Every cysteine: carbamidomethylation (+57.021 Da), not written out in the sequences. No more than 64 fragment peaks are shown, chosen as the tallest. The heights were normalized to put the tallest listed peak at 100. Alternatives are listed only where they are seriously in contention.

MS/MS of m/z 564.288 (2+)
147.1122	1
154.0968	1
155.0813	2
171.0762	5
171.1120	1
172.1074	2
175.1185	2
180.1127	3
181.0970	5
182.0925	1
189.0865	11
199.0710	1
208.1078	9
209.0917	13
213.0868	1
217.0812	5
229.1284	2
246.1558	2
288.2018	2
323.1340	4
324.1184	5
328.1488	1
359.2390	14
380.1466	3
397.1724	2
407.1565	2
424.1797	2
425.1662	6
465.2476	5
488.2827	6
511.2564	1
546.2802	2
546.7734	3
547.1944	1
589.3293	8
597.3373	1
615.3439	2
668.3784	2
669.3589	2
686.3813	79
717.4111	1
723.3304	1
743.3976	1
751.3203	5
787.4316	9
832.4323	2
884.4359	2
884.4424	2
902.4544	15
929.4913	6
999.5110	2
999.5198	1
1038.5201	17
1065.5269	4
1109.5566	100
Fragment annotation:
- 246.16: y2
- 359.24: y3
- 488.28: y4
- 589.33: y5
- 686.38: y6
- 787.43: y7
- 902.45: y8
- 999.51: y9
- 1038.52: b9
- 229.13: y2-17
- 668.38: y6-18
- 669.36: y6-17
- 884.44: y8-18
- 208.11: b2-18
- 209.09: b2-17
- 323.13: b3-18
- 324.12: b3-17
- 424.18: b4-18
- 425.17: b4-17
- 751.32: b7-18
- 511.26: b9-17^2
- 189.09: internal DT-28
- 199.07: internal DT-18
- 213.09: internal PD
- 217.08: internal DT
- 328.15: internal PTE
- 597.34: internal PTELR
Candidate peptides:
1) QPDTPTELRA: 0.99
PTMs: none
Molecular formula: C47H78N14O18
Calculated mass: 1126.5619 Da
Explained intensity: 58%
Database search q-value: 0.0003
Measured neutral mass: 1126.561 Da
Order taken from the database: none

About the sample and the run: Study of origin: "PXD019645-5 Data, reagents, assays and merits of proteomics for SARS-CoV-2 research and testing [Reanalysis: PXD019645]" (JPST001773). Protein digestion was performed with trypsin. What were the spectra measured on? Orbitrap Fusion Lumos.